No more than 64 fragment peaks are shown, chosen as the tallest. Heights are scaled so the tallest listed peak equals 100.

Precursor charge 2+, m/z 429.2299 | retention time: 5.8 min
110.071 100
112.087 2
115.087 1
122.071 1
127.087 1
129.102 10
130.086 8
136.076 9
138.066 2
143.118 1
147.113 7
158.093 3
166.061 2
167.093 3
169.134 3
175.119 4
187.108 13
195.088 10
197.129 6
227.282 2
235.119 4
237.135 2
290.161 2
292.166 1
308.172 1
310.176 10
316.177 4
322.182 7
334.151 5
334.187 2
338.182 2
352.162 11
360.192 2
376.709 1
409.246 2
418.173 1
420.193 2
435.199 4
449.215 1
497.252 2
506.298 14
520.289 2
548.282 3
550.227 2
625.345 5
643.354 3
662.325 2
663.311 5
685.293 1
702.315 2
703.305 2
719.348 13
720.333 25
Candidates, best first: {"DVHPVYK": "very high"}
PTMs: none
Formula: C40H60N10O11
Mass error: +1.1 ppm
Matched intensity: 68%
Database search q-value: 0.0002
Measured neutral mass: 856.445 Da
Peptide ends: one end was not made by the enzyme
Residues the ladder does not order: D1-V2
Ion assignments: H immonium 110.071, y4 506.298, a2 187.108, b3 352.162, y1-18 129.102, y2 310.176, Y immonium 136.076, y1-17 130.086, y1 147.113, y5^2+ 322.182, int PV 197.129, b3-18 334.151, int HP 235.119, b5 548.282, int PV-28 169.134, y5 643.354, int PVY 360.192, int VH 237.135, y3 409.246, int HPVY 497.252, int VHP 334.187, a5 520.289, y2-18 292.166, b4 449.215

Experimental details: Proteolysis: trypsin. MS/MS fragmentation: HCD.